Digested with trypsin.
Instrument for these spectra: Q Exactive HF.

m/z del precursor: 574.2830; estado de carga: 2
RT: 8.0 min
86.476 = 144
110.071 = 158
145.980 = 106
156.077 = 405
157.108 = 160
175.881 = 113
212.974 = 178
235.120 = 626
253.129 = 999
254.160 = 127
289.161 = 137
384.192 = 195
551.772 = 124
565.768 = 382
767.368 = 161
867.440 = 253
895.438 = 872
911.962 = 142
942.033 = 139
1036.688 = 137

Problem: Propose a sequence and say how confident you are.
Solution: RPQEQQQPH
Est. probability: 0.99

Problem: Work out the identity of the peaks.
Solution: 110.071 = H immonium | 156.077 = y1 | 235.120 = y2-18 | 253.129 = y2 | 254.160 = b2 | 384.192 = b6^2 | 565.768 = p-17^2 | 767.368 = b6 | 867.440 = a7 | 895.438 = b7

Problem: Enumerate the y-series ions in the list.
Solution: y1 and y2.